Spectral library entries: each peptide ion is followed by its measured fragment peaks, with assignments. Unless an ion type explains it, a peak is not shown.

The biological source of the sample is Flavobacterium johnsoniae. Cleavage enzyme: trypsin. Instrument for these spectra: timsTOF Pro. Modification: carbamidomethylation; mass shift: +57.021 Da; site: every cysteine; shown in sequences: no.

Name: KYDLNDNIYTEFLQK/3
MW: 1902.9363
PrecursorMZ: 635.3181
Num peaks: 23
258.144 61 y2-NH3
275.176 57 y2
292.169 47 b2
388.262 50 y3
456.228 40 y7-NH3²⁺
520.278 66 b4
535.327 131 y4
541.231 28 int YTEF
617.300 54 b5-NH3
629.655 174 prec-NH3³⁺
664.365 225 y5
749.343 153 b6
765.413 756 y6
846.371 210 b7-NH3
863.390 637 b7
910.456 81 y7-H2O
928.475 999 y7
948.473 128 a8
959.442 43 b8-NH3
976.479 307 b8
1041.552 52 y8
1139.524 39 b9
1352.595 77 b11-NH3
Confidence: 0.99

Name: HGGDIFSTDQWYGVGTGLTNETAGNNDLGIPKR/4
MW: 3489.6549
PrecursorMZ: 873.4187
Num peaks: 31
345.142 20 int TDQ
400.268 95 y3
465.701 20 b9²⁺
480.220 76 b5
627.287 182 b6
683.453 35 y6
695.297 26 b12-H2O²⁺
714.319 75 b7
724.305 21 b13-NH3²⁺
798.498 19 y7
815.377 37 b8
930.394 58 b9
964.497 135 y19²⁺
1042.537 142 y21²⁺
1058.457 474 b10
1124.067 62 y22²⁺
1216.532 129 a11
1217.113 58 y23²⁺
1244.525 484 b11
1464.608 102 b13
1498.771 44 y14
1599.814 87 y15
1769.903 231 y17
1870.947 109 y18
1909.974 80 y19-H2O
1927.986 695 y19
2027.045 154 y20
2084.066 999 y21
2229.085 97 y22-H2O
2247.133 738 y22
2415.197 20 y23-H2O
Confidence: 0.99

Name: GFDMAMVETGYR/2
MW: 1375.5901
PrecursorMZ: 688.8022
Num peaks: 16
320.126 448 b3
395.208 102 y3
451.165 81 b4
496.251 283 y4
504.192 98 b5-H2O
522.205 339 b5
529.241 36 y9²⁺
625.293 822 y5
653.244 163 b6
679.796 32 prec-H2O²⁺
724.363 833 y6
752.304 48 b7
855.405 999 y7
926.440 838 y8
1057.492 221 y9
1172.505 216 y10
Confidence: 0.99

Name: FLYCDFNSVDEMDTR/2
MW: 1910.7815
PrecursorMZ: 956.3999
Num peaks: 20
261.157 30 b2
276.169 16 y2
424.222 27 b3
522.231 28 y4
584.253 19 b4
651.284 14 y5
681.270 18 b5-H2O
699.289 12 b5
744.801 20 y12²⁺
766.309 96 y6
817.821 17 y13-NH3²⁺
826.326 78 y13²⁺
846.351 18 b6
873.859 13 y14-H2O²⁺
952.398 51 y8
1047.437 20 b8
1066.450 41 y9
1146.492 22 b9
1261.507 20 b10
1911.804 999 prec
Confidence: 0.99

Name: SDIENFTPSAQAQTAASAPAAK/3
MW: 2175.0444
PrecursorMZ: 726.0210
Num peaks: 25
316.152 88 b3
384.189 124 int PSAQ
386.237 324 y4
445.199 118 b4
457.274 186 y5
544.312 311 y6
559.239 114 b5
615.345 639 y7
686.377 884 y8
689.272 165 b6-NH3
706.310 247 b6
787.429 575 y9
790.324 236 b7-NH3
807.347 214 b7
915.490 342 y10
969.495 244 y11-NH3
986.527 304 y11
1096.556 180 y12-H2O
1114.587 85 y12
1185.633 66 y13
1351.715 352 y15-H2O
1369.712 733 y15
1453.724 999 y16-NH3
1470.756 249 y16
1600.784 115 y17-NH3
Confidence: 0.99

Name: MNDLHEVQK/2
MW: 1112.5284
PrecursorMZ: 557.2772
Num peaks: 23
246.094 242 b2
251.152 70 int LH
267.111 67 int HE
357.178 70 int EVQ
361.112 467 b3
368.707 129 y6-NH3²⁺
374.237 159 y3
377.214 100 y6²⁺
380.195 134 int LHE
491.748 568 y8²⁺
503.286 343 y4
593.248 180 b5-H2O
640.342 999 y5
723.282 130 b6-NH3
740.306 591 b6
753.430 249 y6
839.377 439 b7
851.429 79 y7-NH3
868.451 929 y7
950.415 66 b8-NH3
965.476 83 y8-NH3
967.445 87 b8
982.500 384 y8
Confidence: 0.90